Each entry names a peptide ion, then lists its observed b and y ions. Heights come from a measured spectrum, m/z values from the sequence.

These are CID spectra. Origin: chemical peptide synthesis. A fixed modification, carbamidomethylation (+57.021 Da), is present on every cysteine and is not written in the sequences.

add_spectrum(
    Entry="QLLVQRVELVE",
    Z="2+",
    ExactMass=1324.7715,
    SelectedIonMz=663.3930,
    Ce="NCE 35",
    mz=[242.150,247.129,355.234,360.213,372.716,419.269,454.302,483.790,486.280,489.255,540.332,542.822,582.361,588.324,589.866,599.364,738.462,744.425,837.531,872.484,966.573,971.552,1079.657,1084.636,1178.726,1197.720],
    RelativeIntensity=[33,97,68,58,1,17,39,112,9,50,894,5,103,24,1000,25,36,78,107,144,210,125,240,121,30,4],
    ann=["b(2)","y(2)","b(3)","y(3)","y(6)²⁺","b(7)²⁺","b(4)","b(8)²⁺","y(8)²⁺","y(4)","b(9)²⁺","y(9)²⁺","b(5)","y(5)","b(10)²⁺","y(10)²⁺","b(6)","y(6)","b(7)","y(7)","b(8)","y(8)","b(9)","y(9)","b(10)","y(10)"]
)

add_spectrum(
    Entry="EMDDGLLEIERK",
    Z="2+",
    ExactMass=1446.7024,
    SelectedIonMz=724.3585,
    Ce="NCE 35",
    mz=[261.090,303.214,376.117,394.237,432.257,450.779,479.290,491.144,536.803,545.341,548.166,594.317,651.306,659.837,661.250,674.383,774.334,787.467,900.551,903.376,957.573,1016.461,1072.600,1145.503,1187.627,1301.604,1318.667],
    RelativeIntensity=[27,319,24,57,224,18,961,165,677,537,29,331,63,350,93,596,77,826,202,193,1000,164,150,187,155,162,26],
    ann=["b(2)","y(2)","b(3)","y(6)²⁺","y(3)","y(7)²⁺","y(8)²⁺","b(4)","y(9)²⁺","y(4)","b(5)","y(10)²⁺","b(11)²⁺","y(11)²⁺","b(6)","y(5)","b(7)","y(6)","y(7)","b(8)","y(8)","b(9)","y(9)","b(10)","y(10)","b(11)","y(11)"]
)

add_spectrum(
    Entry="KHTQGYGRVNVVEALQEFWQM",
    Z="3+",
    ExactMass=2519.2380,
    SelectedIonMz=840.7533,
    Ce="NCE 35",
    mz=[248.137,266.161,278.117,358.180,367.209,464.196,495.267,514.275,552.289,571.297,611.265,620.831,670.365,715.352,734.886,740.307,770.405,826.947,868.366,890.976,903.454,928.475,955.498,981.450,1013.496,1027.543,1029.032,1052.487,1077.526,1122.071,1128.049,1141.586,1181.530,1186.101,1196.579,1240.655,1280.598,1339.723,1379.666,1493.709,1592.778,1652.887,1748.879,1909.988],
    RelativeIntensity=[1,4,30,3,5,46,6,10,10,13,32,37,115,40,118,27,122,170,33,227,13,8,423,28,10,10,1000,28,26,930,13,12,23,168,15,5,12,2,3,1,1,1,1,1],
    ann=["b(4)²⁺","b(2)","y(2)","b(6)²⁺","b(3)","y(3)","b(4)","b(9)²⁺","b(5)","b(10)²⁺","y(4)","b(11)²⁺","b(12)²⁺","b(6)","b(13)²⁺","y(5)","b(14)²⁺","b(15)²⁺","y(6)","b(16)²⁺","y(15)²⁺","b(8)","b(17)²⁺","y(7)","y(17)²⁺","b(9)","b(18)²⁺","y(8)","y(18)²⁺","b(19)²⁺","y(19)²⁺","b(10)","y(9)","b(20)²⁺","y(20)²⁺","b(11)","y(10)","b(12)","y(11)","y(12)","y(13)","b(15)","y(14)","b(17)"]
)

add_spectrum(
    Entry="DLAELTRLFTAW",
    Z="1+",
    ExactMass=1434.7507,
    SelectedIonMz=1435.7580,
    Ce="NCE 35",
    mz=[524.250,637.334,643.330,793.436,799.431,894.483,912.515,1007.567,1059.583,1136.610,1160.631,1207.647,1231.668,1320.731],
    RelativeIntensity=[8,8,12,10,45,28,90,141,26,17,28,44,392,1000],
    ann=["y(4)","y(5)","b(6)","y(6)","b(7)","y(7)","b(8)","y(8)","b(9)","y(9)","b(10)","y(10)","b(11)","y(11)"]
)

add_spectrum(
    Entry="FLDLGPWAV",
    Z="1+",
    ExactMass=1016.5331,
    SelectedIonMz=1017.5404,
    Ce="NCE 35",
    mz=[375.203,376.187,472.255,489.271,529.277,546.292,642.361,643.345,757.388,829.424,870.472,900.461],
    RelativeIntensity=[10,11,230,1,170,31,112,28,141,194,8,1000],
    ann=["y(3)","b(3)","y(4)","b(4)","y(5)","b(5)","y(6)","b(6)","y(7)","b(7)","y(8)","b(8)"]
)

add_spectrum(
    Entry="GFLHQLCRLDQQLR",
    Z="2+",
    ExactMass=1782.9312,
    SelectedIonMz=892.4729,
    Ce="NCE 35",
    mz=[288.203,318.181,416.262,428.710,455.240,464.770,506.761,544.320,563.303,583.299,601.327,620.816,659.347,665.356,684.846,696.383,733.886,748.875,772.431,790.428,805.417,856.413,863.962,928.532,1012.515,1088.563,1125.599,1201.647,1240.625,1329.706,1368.684,1466.765,1496.743,1609.827],
    RelativeIntensity=[8,7,19,4,67,6,10,636,15,59,13,25,53,25,25,49,26,116,79,23,98,58,47,11,38,20,43,10,1000,4,45,2,10,111],
    ann=["y(2)","b(3)","y(3)","b(7)²⁺","b(4)","y(7)²⁺","b(8)²⁺","y(4)","b(9)²⁺","b(5)","y(9)²⁺","b(10)²⁺","y(5)","y(10)²⁺","b(11)²⁺","b(6)","y(11)²⁺","b(12)²⁺","y(6)","y(12)²⁺","b(13)²⁺","b(7)","y(13)²⁺","y(7)","b(8)","y(8)","b(9)","y(9)","b(10)","y(10)","b(11)","y(11)","b(12)","b(13)"]
)

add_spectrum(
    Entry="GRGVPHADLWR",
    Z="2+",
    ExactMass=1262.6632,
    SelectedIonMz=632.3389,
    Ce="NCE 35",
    mz=[175.119,214.130,234.140,271.151,338.188,361.198,370.220,395.701,399.206,447.733,452.243,467.272,474.282,497.267,525.778,545.283,589.309,604.331,660.346,675.369,790.395,797.405,894.458,903.480,993.526,1050.548,1089.559,1206.649],
    RelativeIntensity=[1,27,4,33,16,25,69,83,48,117,95,9,925,22,30,100,99,278,84,53,1000,25,292,59,30,150,142,1],
    ann=["y(1)","b(2)","b(5)²⁺","b(3)","b(7)²⁺","y(2)","b(4)","b(8)²⁺","y(6)²⁺","y(7)²⁺","b(9)²⁺","b(5)","y(3)","y(8)²⁺","y(9)²⁺","b(10)²⁺","y(4)","b(6)","y(5)","b(7)","b(8)","y(6)","y(7)","b(9)","y(8)","y(9)","b(10)","y(10)"]
)

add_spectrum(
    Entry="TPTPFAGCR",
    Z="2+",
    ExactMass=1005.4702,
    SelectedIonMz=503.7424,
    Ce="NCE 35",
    mz=[175.119,199.108,232.108,300.155,305.642,335.150,354.168,392.171,397.208,404.692,453.219,463.208,544.277,610.277,615.314,672.335,707.329,808.377,832.366,905.430],
    RelativeIntensity=[9,189,3,147,44,8,179,109,10,865,193,120,20,126,37,10,1000,246,13,11],
    ann=["y(1)","b(2)","y(4)²⁺","b(3)","y(5)²⁺","y(2)","y(6)²⁺","y(3)","b(4)","y(7)²⁺","y(8)²⁺","y(4)","b(5)","y(5)","b(6)","b(7)","y(6)","y(7)","b(8)","y(8)"]
)

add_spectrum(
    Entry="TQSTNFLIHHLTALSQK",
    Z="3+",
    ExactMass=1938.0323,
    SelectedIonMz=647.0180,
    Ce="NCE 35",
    mz=[181.605,230.114,238.147,275.171,317.146,324.190,362.203,418.193,449.261,475.287,517.791,532.236,546.325,574.333,590.299,630.875,647.372,679.305,697.365,704.409,732.883,760.456,761.430,789.425,792.389,811.954,832.941,855.470,896.971,897.515,905.473,919.500,1034.574,1042.532,1147.658,1179.591,1260.742,1407.811,1464.759],
    RelativeIntensity=[1,36,2,2,6,1,9,3,21,6,35,7,15,49,27,32,2,5,6,28,5,19,50,12,22,157,6,1000,7,26,5,6,16,4,5,11,1,1,1],
    ann=["y(3)²⁺","b(2)","y(4)²⁺","y(2)","b(3)","y(6)²⁺","y(3)","b(4)","y(8)²⁺","y(4)","y(9)²⁺","b(5)","y(5)","y(10)²⁺","b(10)²⁺","y(11)²⁺","y(6)","b(6)","b(12)²⁺","y(12)²⁺","b(13)²⁺","y(7)","y(13)²⁺","b(14)²⁺","b(7)","y(14)²⁺","b(15)²⁺","y(15)²⁺","b(16)²⁺","y(8)","b(8)","y(16)²⁺","y(9)","b(9)","y(10)","b(10)","y(11)","y(12)","b(13)"]
)

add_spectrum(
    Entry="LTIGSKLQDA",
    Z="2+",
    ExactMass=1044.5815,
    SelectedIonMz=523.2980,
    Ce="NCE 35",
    mz=[205.082,215.139,328.223,331.179,333.140,357.231,359.690,385.245,416.232,421.261,446.225,466.756,472.277,478.774,574.320,600.372,661.352,713.456,718.373,831.457,841.514,932.505,956.541],
    RelativeIntensity=[172,331,19,1,31,32,5,58,664,67,51,78,49,1000,109,74,188,87,762,974,404,50,16],
    ann=["y(2)","b(2)","b(3)","y(6)²⁺","y(3)","b(7)²⁺","y(7)²⁺","b(4)","y(8)²⁺","b(8)²⁺","y(4)","y(9)²⁺","b(5)","b(9)²⁺","y(5)","b(6)","y(6)","b(7)","y(7)","y(8)","b(8)","y(9)","b(9)"]
)

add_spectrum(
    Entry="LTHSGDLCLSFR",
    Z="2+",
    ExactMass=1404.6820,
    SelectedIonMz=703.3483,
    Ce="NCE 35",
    mz=[215.139,306.143,322.187,352.198,398.213,409.219,439.230,455.726,484.237,496.251,499.242,522.303,596.282,611.278,616.292,646.806,682.334,724.362,795.418,884.393,910.445,967.467,997.477,1054.499,1084.509,1191.557,1231.578,1292.605],
    RelativeIntensity=[3,4,40,58,9,100,55,8,4,20,15,98,1000,209,37,198,94,35,171,59,55,310,59,439,19,58,16,1],
    ann=["b(2)","b(6)²⁺","y(2)","b(3)","y(6)²⁺","y(3)","b(4)","y(7)²⁺","y(8)²⁺","b(5)","b(9)²⁺","y(4)","y(10)²⁺","b(6)","b(11)²⁺","y(11)²⁺","y(5)","b(7)","y(6)","b(8)","y(7)","y(8)","b(9)","y(9)","b(10)","y(10)","b(11)","y(11)"]
)